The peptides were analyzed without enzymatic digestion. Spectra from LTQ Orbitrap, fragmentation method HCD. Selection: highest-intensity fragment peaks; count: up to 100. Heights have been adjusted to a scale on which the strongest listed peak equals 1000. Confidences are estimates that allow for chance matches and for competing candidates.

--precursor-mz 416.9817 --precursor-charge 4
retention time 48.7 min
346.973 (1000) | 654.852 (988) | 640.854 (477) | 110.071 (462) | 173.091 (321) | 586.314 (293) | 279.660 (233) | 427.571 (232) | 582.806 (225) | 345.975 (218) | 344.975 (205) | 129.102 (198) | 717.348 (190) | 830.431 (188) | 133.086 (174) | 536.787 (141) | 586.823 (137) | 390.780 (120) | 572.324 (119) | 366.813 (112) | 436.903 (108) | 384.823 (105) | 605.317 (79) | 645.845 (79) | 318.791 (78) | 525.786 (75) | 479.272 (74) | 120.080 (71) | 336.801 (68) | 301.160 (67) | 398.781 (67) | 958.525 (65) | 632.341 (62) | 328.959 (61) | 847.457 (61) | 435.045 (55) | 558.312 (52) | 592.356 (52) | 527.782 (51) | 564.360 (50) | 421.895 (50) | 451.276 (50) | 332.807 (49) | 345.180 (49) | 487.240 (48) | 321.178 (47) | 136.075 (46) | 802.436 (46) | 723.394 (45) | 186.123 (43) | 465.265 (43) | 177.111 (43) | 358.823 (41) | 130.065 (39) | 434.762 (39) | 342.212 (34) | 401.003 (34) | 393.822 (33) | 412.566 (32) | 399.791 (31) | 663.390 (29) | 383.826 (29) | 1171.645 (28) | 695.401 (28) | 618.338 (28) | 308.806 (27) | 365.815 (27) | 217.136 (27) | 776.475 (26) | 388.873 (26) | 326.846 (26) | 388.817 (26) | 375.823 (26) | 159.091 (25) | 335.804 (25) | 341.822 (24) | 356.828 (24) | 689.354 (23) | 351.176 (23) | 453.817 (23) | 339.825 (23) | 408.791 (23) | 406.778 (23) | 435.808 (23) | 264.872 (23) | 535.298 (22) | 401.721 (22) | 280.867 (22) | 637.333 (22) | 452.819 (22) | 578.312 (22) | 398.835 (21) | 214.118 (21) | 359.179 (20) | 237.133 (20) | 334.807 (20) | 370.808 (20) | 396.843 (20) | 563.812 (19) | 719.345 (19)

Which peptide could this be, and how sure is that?
- SGRWVMLKNVHLAPG: 99%

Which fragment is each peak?
654.852 -> b11(2+), 110.071 -> imm(H), 173.091 -> y2, 586.314 -> b5, 717.348 -> b6, 830.431 -> b7, 536.787 -> b9(2+), 436.903 -> b11(3+), 645.845 -> b11-18(2+), 479.272 -> internal KNVH, 301.160 -> b3, 958.525 -> b8, 558.312 -> a5, 527.782 -> b9-18(2+), 487.240 -> b4, 802.436 -> a7, 342.212 -> internal KNV, 1171.645 -> b10, 159.091 -> imm(W), 689.354 -> a6, 351.176 -> internal NVH, 359.179 -> b6(2+)

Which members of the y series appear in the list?
y2.

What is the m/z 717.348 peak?
m/z 717.348, ion b6, the first 6 residues (SGRWVM), charge 1+.

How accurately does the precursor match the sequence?
The error is -0.2 ppm relative to the theoretical m/z of 416.9818.